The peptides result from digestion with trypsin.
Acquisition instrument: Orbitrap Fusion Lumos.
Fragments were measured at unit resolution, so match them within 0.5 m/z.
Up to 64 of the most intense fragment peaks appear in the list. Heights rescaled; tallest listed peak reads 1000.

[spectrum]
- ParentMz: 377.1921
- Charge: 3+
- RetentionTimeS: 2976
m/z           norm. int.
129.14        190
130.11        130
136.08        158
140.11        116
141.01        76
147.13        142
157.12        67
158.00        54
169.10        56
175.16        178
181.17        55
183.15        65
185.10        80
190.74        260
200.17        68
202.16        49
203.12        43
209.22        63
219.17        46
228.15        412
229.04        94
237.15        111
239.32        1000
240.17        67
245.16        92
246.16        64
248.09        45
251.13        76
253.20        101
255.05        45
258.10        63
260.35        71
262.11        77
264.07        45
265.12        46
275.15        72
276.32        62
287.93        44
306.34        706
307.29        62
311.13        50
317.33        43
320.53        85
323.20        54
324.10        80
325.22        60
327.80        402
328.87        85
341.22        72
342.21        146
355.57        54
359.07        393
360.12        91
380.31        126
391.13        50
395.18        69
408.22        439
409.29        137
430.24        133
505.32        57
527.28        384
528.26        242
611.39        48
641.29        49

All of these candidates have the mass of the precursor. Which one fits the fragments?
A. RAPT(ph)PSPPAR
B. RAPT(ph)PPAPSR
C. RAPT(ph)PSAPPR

B

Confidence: 99%
Peak annotations:
- y1 +R, 175.16
- y2 +S, 262.11
- y3 +P, 359.07
- y4 +A, 430.24
- y5 +P, 527.28
- b2 +RA, 228.15
- y1-H2O, 157.12
- y2-NH3, 245.16
- y3-H2O, 341.22
- b4-H3PO4, 408.22
- b5-H3PO4, 505.32
- b5-H3PO4++, 253.20
- a1, 129.14
- a2, 200.17
- y3 iso1, 360.12
- b4-H3PO4 iso1, 409.29